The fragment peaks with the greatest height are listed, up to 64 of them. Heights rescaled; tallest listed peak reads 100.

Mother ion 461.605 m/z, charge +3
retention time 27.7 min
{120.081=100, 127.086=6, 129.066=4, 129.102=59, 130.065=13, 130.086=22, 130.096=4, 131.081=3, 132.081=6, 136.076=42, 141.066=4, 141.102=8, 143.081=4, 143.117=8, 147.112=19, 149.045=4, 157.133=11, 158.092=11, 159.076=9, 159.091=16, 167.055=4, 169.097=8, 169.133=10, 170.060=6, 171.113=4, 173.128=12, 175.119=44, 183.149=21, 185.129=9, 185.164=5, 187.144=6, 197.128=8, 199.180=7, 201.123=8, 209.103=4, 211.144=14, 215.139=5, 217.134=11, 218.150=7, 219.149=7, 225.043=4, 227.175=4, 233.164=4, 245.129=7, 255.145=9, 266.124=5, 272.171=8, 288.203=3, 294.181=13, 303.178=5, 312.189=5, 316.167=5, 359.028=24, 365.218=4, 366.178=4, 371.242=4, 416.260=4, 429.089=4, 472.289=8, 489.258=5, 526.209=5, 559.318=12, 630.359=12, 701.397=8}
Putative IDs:
#1 TGVPLTIAASTVPR [confident]
Mods: none
Chemical formula: C61H107N17O19
Theoretical neutral mass: 1381.7929 Da
Intensity explained: 18%
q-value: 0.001
Measured neutral mass: 1381.793 Da
Order not shown by the fragments: T1-G2, V3-I7
Marked peaks:
y1	175.119
y6	630.359
y5	559.318
y1-NH3	158.092
y2-NH3	255.145
b2	159.076
y7	701.397
y2	272.171
y4	472.289
y3	371.242
b2-H2O	141.066
a2	131.081

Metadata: Protein cleavage by trypsin. The peptide ions were fragmented by HCD; the mass spectrometer was Q Exactive.